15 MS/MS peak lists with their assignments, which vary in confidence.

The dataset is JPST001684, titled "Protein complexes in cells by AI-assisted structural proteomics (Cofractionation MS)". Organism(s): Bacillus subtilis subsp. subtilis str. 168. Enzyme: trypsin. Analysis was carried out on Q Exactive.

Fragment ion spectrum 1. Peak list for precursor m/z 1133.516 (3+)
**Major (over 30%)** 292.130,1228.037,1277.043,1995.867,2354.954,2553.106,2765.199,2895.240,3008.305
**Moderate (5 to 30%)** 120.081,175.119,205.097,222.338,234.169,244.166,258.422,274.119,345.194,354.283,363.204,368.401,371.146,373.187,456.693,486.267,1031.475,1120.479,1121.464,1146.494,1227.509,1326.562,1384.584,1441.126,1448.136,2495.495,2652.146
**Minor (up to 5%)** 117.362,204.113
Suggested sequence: FGSVLENVVVDEDTREANYDDSFYTE(me)NTR
Est. probability: 0.80
Other contenders: none of these 0.20
Precursor neutral mass: 3397.526 Da
Annotated peaks: 120.081 -> immonium F, 175.119 -> y(1), 205.097 -> b(2), 274.119 -> b(3)-H2O, 292.130 -> b(3), 373.187 -> b(4)-H2O, 486.267 -> b(5)-H2O, 1031.475 -> y(8), 1120.479 -> y(18)²⁺, 1146.494 -> y(9), 1227.509 -> y(20)²⁺, 1228.037 -> b(22)²⁺, 1277.043 -> y(21)²⁺, 1448.136 -> y(24)²⁺, 1995.867 -> y(16), 2354.954 -> y(19), 2553.106 -> y(21), 2652.146 -> y(22), 2765.199 -> b(24), 2895.240 -> y(24), 3008.305 -> y(25)

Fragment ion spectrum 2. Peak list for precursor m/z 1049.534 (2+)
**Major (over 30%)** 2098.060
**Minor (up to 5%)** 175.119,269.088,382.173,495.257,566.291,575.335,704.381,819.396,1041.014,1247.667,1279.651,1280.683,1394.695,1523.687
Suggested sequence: N(-nh3)NGLIALSLREDDELMGVR
Est. probability: 0.20
Other contenders: NN(-nh3)GLIALSLREDDELMGVR 0.20; none of these 0.60
The site of the modification is ambiguous.
Precursor neutral mass: 2097.053 Da
Annotated peaks (best match): 175.119 -> y(1), 269.088 -> b(3), 382.173 -> b(4), 495.257 -> b(5), 566.291 -> b(6), 575.335 -> y(5), 704.381 -> y(6), 819.396 -> y(7), 1041.014 -> precursor-NH3²⁺, 1394.695 -> b(13), 2098.060 -> precursor

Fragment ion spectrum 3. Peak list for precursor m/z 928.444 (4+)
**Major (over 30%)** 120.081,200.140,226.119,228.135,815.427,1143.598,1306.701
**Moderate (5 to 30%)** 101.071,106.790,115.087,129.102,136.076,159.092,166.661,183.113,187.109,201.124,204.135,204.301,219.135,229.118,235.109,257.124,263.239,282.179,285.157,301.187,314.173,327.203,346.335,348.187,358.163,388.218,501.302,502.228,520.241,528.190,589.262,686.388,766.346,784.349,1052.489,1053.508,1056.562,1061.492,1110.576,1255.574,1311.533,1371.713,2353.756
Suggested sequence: SN(deam)GLFYTPDAEDPQFTDVVEIDLSQIEANLSGPK
Est. probability: 0.85
Other contenders: none of these 0.15
Cleavages seen: 11 of 33
Precursor neutral mass: 3709.747 Da
Annotated peaks: 101.071 -> immonium Q, 120.081 -> immonium F, 129.102 -> y(1)-H2O, 136.076 -> immonium Y, 183.113 -> int. LS-H2O, 200.140 -> int. NL-CO, 201.124 -> int. LS, 226.119 -> int. PQ, 228.135 -> int. NL, 229.118 -> int. VE, 301.187 -> y(3), 314.173 -> int. DVV, 358.163 -> int. EID, 388.218 -> y(4), 501.302 -> y(5), 502.228 -> b(5)-H2O, 520.241 -> b(5), 528.190 -> int. PDAED, 589.262 -> int. PQFTD, 686.388 -> y(7), 766.346 -> b(7)-H2O, 784.349 -> b(7), 815.427 -> y(8), 1056.562 -> y(10), 1143.598 -> y(11), 1311.533 -> b(12), 1371.713 -> y(13)

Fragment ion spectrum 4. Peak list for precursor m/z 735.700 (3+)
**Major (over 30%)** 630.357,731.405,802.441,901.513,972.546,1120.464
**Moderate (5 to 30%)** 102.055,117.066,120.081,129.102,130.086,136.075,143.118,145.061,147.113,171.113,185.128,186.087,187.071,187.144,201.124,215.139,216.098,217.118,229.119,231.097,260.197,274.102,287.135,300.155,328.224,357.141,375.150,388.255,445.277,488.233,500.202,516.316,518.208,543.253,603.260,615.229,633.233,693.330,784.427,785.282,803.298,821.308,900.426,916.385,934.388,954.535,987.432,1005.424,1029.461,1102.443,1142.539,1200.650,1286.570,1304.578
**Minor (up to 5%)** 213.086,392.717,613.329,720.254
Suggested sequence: SGETE(me)DSTIADIAVATNAGQIK
Est. probability: 0.90
Cleavages seen: 18 of 21
Precursor neutral mass: 2204.078 Da
Annotated peaks: 102.055 -> immonium E, 117.066 -> a(2), 129.102 -> y(1)-H2O, 130.086 -> y(1)-NH3, 143.118 -> int. AV-CO, 145.061 -> b(2), 147.113 -> y(1), 171.113 -> int. AV, 185.128 -> int. IA, 186.087 -> int. NA, 187.071 -> int. GE, 187.144 -> int. TI-CO, 201.124 -> int. DI-CO, 213.086 -> int. ET-H2O, 215.139 -> int. TI, 216.098 -> int. TN, 229.119 -> int. DI, 231.097 -> int. ET, 260.197 -> y(2), 274.102 -> b(3), 287.135 -> int. ATN, 300.155 -> int. IAD, 357.141 -> b(4)-H2O, 375.150 -> b(4), 388.255 -> y(3), 392.717 -> y(8)-H2O²⁺, 445.277 -> y(4), 500.202 -> b(5)-H2O, 516.316 -> y(5), 518.208 -> b(5), 613.329 -> y(6)-NH3, 615.229 -> b(6)-H2O, 630.357 -> y(6), 633.233 -> b(6), 731.405 -> y(7), 784.427 -> y(8)-H2O, 802.441 -> y(8), 803.298 -> b(8)-H2O, 821.308 -> b(8), 901.513 -> y(9), 916.385 -> b(9)-H2O, 954.535 -> y(10)-H2O, 972.546 -> y(10), 987.432 -> b(10)-H2O, 1102.443 -> b(11)-H2O, 1120.464 -> b(11), 1200.650 -> y(12), 1286.570 -> b(13)-H2O, 1304.578 -> b(13)

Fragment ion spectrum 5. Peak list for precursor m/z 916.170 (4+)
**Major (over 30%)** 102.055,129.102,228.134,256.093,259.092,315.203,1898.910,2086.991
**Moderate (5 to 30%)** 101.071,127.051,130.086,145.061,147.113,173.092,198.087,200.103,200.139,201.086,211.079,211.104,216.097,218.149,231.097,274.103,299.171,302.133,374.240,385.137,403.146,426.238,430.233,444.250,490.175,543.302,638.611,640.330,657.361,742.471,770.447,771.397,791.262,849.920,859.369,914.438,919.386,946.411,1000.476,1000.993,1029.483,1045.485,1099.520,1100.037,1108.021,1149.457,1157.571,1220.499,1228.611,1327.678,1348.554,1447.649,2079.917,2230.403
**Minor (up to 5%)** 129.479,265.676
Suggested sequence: unassigned
Precursor neutral mass: 3660.651 Da

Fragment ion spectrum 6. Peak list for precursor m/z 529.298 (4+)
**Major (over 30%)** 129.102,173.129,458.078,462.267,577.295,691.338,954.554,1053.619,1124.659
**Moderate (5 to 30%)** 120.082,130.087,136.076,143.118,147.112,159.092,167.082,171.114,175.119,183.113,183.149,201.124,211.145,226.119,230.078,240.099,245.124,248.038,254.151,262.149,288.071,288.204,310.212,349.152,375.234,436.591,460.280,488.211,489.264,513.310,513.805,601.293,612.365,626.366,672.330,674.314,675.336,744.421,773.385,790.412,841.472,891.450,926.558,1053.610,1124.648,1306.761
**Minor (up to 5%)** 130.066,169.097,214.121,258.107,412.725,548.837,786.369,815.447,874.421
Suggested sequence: KYRPQAPIVAVTVNDSISR
Est. probability: 0.99
Cleavages seen: 13 of 18
Precursor neutral mass: 2113.163 Da
Annotated peaks: 136.076 -> immonium Y, 143.118 -> int. VA-CO, 169.097 -> int. AP, 171.114 -> int. VA, 173.129 -> int. VT-CO, 175.119 -> y(1), 183.113 -> int. VT-H2O, 183.149 -> int. PI-CO, 201.124 -> int. VT, 211.145 -> int. PI, 214.121 -> int. VN, 226.119 -> int. PQ, 230.078 -> int. ND, 245.124 -> y(2)-NH3, 262.149 -> y(2), 310.212 -> int. PIV, 375.234 -> y(3), 412.725 -> b(7)-NH3²⁺, 462.267 -> y(4), 513.310 -> b(14)³⁺, 577.295 -> y(5), 612.365 -> b(11)²⁺, 674.314 -> y(6)-NH3, 691.338 -> y(6), 744.421 -> b(6), 773.385 -> y(7)-NH3, 790.412 -> y(7), 841.472 -> b(7), 874.421 -> y(8)-NH3, 891.450 -> y(8), 926.558 -> a(8), 954.554 -> b(8), 1053.619 -> b(9), 1124.659 -> b(10), 1306.761 -> b(12)-H2O

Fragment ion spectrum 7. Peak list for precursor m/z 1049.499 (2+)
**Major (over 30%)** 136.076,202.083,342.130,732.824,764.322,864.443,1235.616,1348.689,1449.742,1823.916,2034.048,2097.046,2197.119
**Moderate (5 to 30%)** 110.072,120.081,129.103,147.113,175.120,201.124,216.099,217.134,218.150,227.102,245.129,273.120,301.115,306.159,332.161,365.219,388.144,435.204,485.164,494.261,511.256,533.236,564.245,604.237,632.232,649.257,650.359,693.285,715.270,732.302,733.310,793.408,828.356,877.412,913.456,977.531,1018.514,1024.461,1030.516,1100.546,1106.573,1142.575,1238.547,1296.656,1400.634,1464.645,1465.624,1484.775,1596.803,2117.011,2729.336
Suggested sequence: SNADNFTIEEIAE(me)GVEFAK
Est. probability: 0.90
Cleavages seen: 16 of 18
Precursor neutral mass: 2096.983 Da
Annotated peaks: 120.081 -> immonium F, 129.103 -> y(1)-H2O, 147.113 -> y(1), 201.124 -> y(2)-NH3, 202.083 -> b(2), 218.150 -> y(2), 245.129 -> a(3), 273.120 -> b(3), 301.115 -> int. NAD, 365.219 -> y(3), 388.144 -> b(4), 485.164 -> b(5)-NH3, 494.261 -> y(4), 632.232 -> b(6)-NH3, 649.257 -> b(6), 650.359 -> y(6), 732.302 -> b(7)-H2O, 793.408 -> y(7), 864.443 -> y(8), 913.456 -> y(16)²⁺, 977.531 -> y(9), 1106.573 -> y(10), 1235.616 -> y(11), 1348.689 -> y(12), 1449.742 -> y(13), 1596.803 -> y(14)

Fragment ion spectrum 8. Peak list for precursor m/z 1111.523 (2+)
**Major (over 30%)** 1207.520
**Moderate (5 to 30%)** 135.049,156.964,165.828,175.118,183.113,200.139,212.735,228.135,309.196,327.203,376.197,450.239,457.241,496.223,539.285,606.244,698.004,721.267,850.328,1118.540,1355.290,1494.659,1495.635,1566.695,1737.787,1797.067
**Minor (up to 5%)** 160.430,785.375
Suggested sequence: QVVSAATAC[+71.0371]IPFLEN[+0.9840]DDSNR
Est. probability: 0.90
Precursor neutral mass: 2221.031 Da
Annotated peaks: 175.118 -> y(1), 200.139 -> a(2), 228.135 -> b(2), 309.196 -> b(3)-H2O, 327.203 -> b(3), 376.197 -> y(3), 539.285 -> b(6)-NH3, 606.244 -> y(5), 721.267 -> y(6), 850.328 -> y(7), 1207.520 -> y(10), 1494.659 -> y(12), 1737.787 -> y(15)

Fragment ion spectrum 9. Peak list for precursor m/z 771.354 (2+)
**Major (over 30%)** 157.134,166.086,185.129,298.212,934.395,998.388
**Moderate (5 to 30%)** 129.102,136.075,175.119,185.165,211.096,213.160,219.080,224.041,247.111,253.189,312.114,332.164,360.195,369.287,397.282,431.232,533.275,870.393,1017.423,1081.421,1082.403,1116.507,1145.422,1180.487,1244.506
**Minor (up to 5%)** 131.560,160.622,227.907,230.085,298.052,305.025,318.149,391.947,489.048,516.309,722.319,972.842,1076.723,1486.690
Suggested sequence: AILVM(ox)PDTM(diox)SMER
Est. probability: 0.25
Other contenders: AILVM(ox)PDTMSM(diox)ER 0.15; none of these 0.60
The site of the modification is ambiguous.
Precursor neutral mass: 1540.693 Da
Annotated peaks (best match): 157.134 -> a(2), 175.119 -> y(1), 185.129 -> b(2), 185.165 -> int. LV-CO, 213.160 -> int. LV, 219.080 -> int. SM, 247.111 -> int. VM(ox), 298.212 -> b(3), 360.195 -> int. LVM(ox), 369.287 -> a(4), 397.282 -> b(4), 998.388 -> y(8), 1145.422 -> y(9), 1244.506 -> y(10)

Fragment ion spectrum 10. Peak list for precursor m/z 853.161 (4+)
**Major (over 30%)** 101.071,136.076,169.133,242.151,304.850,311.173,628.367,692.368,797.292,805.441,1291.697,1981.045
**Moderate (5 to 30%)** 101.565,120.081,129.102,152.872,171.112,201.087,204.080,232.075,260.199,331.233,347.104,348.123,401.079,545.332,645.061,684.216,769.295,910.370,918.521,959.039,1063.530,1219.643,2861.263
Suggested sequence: GC[+71.0371]DC[+71.0371]YIIQSTSDPVNEHIMELLIM[+15.9949]VDALK via the M+1 peak
Est. probability: 0.90
Precursor neutral mass: 3408.615 Da (M+1 peak)
Annotated peaks: 101.071 -> immonium Q, 129.102 -> y(1)-H2O, 136.076 -> immonium Y, 204.080 -> a(2), 232.075 -> b(2), 242.151 -> int. IQ, 260.199 -> y(2), 311.173 -> int. PVN, 331.233 -> y(3), 347.104 -> b(3), 545.332 -> y(5), 628.367 -> y(6)-CH4SO, 684.216 -> b(5), 692.368 -> y(6), 769.295 -> a(6), 797.292 -> b(6), 805.441 -> y(7), 910.370 -> b(7), 918.521 -> y(8), 1291.697 -> y(11), 1981.045 -> y(17)

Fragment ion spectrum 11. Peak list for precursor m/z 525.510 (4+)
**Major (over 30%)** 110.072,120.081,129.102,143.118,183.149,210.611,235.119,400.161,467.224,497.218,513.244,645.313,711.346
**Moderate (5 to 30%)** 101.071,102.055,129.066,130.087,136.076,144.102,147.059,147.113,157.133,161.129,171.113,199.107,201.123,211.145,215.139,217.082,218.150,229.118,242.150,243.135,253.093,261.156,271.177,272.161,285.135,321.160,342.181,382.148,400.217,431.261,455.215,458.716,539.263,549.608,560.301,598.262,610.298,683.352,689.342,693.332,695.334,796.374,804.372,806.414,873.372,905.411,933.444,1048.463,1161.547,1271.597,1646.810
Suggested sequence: no confident match
Precursor neutral mass: 2098.011 Da

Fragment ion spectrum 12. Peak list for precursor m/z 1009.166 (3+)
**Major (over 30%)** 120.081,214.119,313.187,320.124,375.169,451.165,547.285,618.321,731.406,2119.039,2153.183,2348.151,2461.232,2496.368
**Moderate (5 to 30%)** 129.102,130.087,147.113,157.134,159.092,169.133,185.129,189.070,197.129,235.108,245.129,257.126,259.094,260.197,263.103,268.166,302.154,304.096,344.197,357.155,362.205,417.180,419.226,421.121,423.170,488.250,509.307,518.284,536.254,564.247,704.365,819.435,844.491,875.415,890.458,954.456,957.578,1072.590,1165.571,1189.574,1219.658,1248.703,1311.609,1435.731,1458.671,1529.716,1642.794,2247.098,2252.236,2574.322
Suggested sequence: FDGMIITGAPIEHLAFEEVSYWEELK via the M+1 peak
Est. probability: 0.99
Cleavages seen: 16 of 25
Precursor neutral mass: 3024.476 Da (M+1 peak)
Annotated peaks: 120.081 -> immonium F, 129.102 -> y(1)-H2O, 130.087 -> y(1)-NH3, 147.113 -> y(1), 157.134 -> int. LA-CO, 159.092 -> immonium W, 185.129 -> int. LA, 189.070 -> int. GM, 235.108 -> a(2), 259.094 -> int. EE, 260.197 -> y(2), 263.103 -> b(2), 302.154 -> int. GMI, 304.096 -> int. DGM, 320.124 -> b(3), 417.180 -> int. DGMI, 423.170 -> a(4), 451.165 -> b(4), 518.284 -> y(4), 536.254 -> a(5), 564.247 -> b(5), 704.365 -> y(5), 954.456 -> y(7), 1165.571 -> y(20)-H2O²⁺, 1311.609 -> y(10), 1458.671 -> y(11), 1529.716 -> y(12), 1642.794 -> y(13), 2119.039 -> y(17), 2247.098 -> y(19), 2348.151 -> y(20), 2461.232 -> y(21), 2574.322 -> y(22)

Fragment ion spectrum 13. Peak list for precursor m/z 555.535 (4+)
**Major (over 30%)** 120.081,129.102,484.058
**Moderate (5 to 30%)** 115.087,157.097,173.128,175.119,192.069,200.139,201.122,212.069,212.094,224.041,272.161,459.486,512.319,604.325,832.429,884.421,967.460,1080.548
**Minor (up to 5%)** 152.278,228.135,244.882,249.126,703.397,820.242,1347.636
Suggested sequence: GVEERPDGVTVTFEVKGEE(me)K
Est. probability: 0.25
Other contenders: GVEERPDGVTVTFEVKGE(me)EK 0.10; none of these 0.65
The site of the modification is ambiguous.
Precursor neutral mass: 2218.111 Da
Annotated peaks (best match): 120.081 -> immonium F, 129.102 -> a(2), 157.097 -> b(2), 173.128 -> int. VT-CO, 201.122 -> int. VT, 272.161 -> y(2)-H2O, 604.325 -> y(5), 703.397 -> y(6), 832.429 -> y(7), 1080.548 -> y(9)

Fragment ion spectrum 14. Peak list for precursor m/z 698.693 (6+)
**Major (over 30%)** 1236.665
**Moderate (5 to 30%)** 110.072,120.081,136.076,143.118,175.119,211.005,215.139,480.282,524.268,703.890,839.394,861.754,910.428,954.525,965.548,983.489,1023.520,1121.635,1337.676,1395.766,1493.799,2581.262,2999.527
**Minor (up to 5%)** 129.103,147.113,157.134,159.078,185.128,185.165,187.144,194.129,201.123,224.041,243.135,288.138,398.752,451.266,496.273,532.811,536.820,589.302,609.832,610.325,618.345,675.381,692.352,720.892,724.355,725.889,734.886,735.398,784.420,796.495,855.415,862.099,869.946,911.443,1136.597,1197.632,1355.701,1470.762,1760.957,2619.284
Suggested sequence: GMVVHPAPGHLTGTLVNGLMAHC[+71.0371]TDLSGIN[+0.9840]GVMRPGIVHR
Est. probability: 0.75
Other contenders: none of these 0.25
Precursor neutral mass: 4186.114 Da
Annotated peaks: 110.072 -> immonium H, 159.078 -> int. TG, 175.119 -> y(1), 187.144 -> int. LT-CO, 201.123 -> int. LS, 215.139 -> int. LT, 288.138 -> b(3), 496.273 -> a(5), 524.268 -> b(5), 532.811 -> y(9)²⁺, 610.325 -> y(11)-NH3²⁺, 675.381 -> y(12)²⁺, 692.352 -> b(7), 703.890 -> y(13)²⁺, 725.889 -> b(15)-H2O²⁺, 734.886 -> b(15)²⁺, 784.420 -> b(16)²⁺, 869.946 -> b(18)²⁺, 965.548 -> y(8), 983.489 -> b(10), 1121.635 -> y(10), 1197.632 -> b(12), 1236.665 -> y(11), 1337.676 -> b(14)-H2O, 1355.701 -> b(14), 1493.799 -> y(14), 2581.262 -> b(25)

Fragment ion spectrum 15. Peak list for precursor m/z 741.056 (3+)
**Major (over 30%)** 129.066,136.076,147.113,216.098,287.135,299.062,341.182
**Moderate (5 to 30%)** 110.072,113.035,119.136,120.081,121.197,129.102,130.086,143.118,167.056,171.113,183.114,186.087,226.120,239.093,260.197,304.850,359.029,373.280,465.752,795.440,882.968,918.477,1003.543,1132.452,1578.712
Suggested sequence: TNAVAVE(me)DLREVDQYMLIK
Est. probability: 0.10
Other contenders: TNAVAVEDLRE(me)VDQYMLIK 0.10; TNAVAVEDLREVD(me)QYMLIK 0.05; TNAVAVEDLR(me)EVDQYMLIK 0.05; none of these 0.70
The site of the modification is ambiguous.
Precursor neutral mass: 2220.146 Da
Annotated peaks (best match): 129.102 -> y(1)-H2O, 130.086 -> y(1)-NH3, 136.076 -> immonium Y, 143.118 -> int. AV-CO, 147.113 -> y(1), 171.113 -> int. AV, 186.087 -> int. NA, 216.098 -> b(2), 260.197 -> y(2), 287.135 -> b(3), 373.280 -> y(3), 795.440 -> y(6), 882.968 -> y(14)²⁺, 918.477 -> y(15)²⁺, 1003.543 -> y(17)²⁺